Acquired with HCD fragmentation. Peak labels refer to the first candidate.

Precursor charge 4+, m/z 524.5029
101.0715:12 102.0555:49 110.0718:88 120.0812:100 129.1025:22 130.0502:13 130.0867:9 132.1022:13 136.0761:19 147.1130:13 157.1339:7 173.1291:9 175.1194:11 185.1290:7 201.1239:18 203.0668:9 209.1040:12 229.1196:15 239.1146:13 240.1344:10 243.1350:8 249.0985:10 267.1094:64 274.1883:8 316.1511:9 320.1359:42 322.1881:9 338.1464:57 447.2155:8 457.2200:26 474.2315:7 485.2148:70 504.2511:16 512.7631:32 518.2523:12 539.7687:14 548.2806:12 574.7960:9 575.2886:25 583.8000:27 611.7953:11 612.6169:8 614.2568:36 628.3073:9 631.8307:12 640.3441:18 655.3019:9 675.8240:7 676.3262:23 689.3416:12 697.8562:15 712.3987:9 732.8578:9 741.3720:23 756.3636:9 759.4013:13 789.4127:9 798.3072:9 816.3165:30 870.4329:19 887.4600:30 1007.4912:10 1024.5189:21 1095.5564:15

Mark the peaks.
101.0715 [Q immonium], 102.0555 [E immonium], 110.0718 [H immonium], 120.0812 [F immonium], 132.1022 [y1], 157.1339 [internal LA-CO], 185.1290 [internal LA], 201.1239 [internal DL-CO], 203.0668 [internal SD], 209.1040 [internal AH], 229.1196 [internal DL], 239.1146 [a2], 243.1350 [y2-NH3], 249.0985 [b2-H2O], 267.1094 [b2], 316.1511 [internal SDL], 320.1359 [b3-H2O], 338.1464 [b3], 457.2200 [a4], 485.2148 [b4], 504.2511 [y8-NH3++], 512.7631 [y8++], 539.7687 [y9-NH3++], 548.2806 [y9++], 574.7960 [y10-H2O++], 575.2886 [y10-NH3++], 583.8000 [y10++], 612.6169 [b16+++], 614.2568 [b5], 631.8307 [y11-NH3++], 640.3441 [y11++], 655.3019 [b17+++], 689.3416 [y12-NH3++], 697.8562 [y12++], 732.8578 [y13-NH3++], 741.3720 [y13++], 759.4013 [y6], 798.3072 [b7-H2O], 816.3165 [b7], 870.4329 [y7-NH3], 887.4600 [y7], 1007.4912 [y8-NH3], 1024.5189 [y8], 1095.5564 [y9]

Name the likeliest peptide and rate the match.
HEAFESDLAAHQDRVEQI
P(correct): 99%

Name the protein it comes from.
Alpha-actinin-1 (ACTN1, P12814), residues 437 to 454 (not unique: other genes encoding it, 2).

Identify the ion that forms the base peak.
The signal at m/z 120.0812 corresponds to F immonium, namely the immonium ion of phenylalanine.